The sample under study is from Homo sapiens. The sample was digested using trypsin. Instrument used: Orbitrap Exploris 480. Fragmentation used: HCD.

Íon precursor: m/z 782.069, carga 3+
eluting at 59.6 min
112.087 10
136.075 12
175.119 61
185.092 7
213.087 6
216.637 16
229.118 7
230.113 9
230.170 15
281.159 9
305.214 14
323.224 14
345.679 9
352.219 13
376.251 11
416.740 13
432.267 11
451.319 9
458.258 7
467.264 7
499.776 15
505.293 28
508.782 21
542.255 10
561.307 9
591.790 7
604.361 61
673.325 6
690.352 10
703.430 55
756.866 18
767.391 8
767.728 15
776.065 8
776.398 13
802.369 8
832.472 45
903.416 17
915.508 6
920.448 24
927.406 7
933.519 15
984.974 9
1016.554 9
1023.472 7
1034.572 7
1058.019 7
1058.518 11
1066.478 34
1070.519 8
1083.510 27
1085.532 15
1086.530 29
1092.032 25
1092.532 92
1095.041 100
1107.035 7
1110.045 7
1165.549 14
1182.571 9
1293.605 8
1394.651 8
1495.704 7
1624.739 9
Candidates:
1. [TMTpro]-AEVVETTQVYTEEETRR [99%]
Modified residues: a TMTpro tag on the N-terminus
Chemical formula: C93[13C]7H163N25[15N]2O37
Cleavages seen: 14 of 16
Protein: Plectin (PLEC, Q15149)
Measured neutral mass: 2343.185 Da
Residues the ladder does not order: T11-E12, T15-R16
Peak assignments: b3 604.36, y1 175.12, b4 703.43, b5 832.47, y8-NH3 1066.48, b2 505.29, y8 1083.51, y7 920.45, y12^2 756.87, y7-NH3 903.42, y3^2 216.64, b6 933.52, tag ion 305.21, y9-NH3 1165.55, parent-NH3^3 776.40, imm Y 136.08, b1 376.25, y3 432.27, y8^2 542.26, imm R-NH3 112.09, y5 690.35, y16^2 984.97, y5^2 345.68, y9 1182.57, int. TQ 230.11, b7-H2O 1016.55, y4 561.31, y13-NH3 1624.74, y4^2 281.16, y11-NH3 1394.65, y6-NH3 802.37, y10-NH3 1293.61, parent-H2O^3 776.07, int. EV 229.12, y12-NH3 1495.70, y9^2 591.79, b7 1034.57, b6-H2O 915.51, y5-NH3 673.33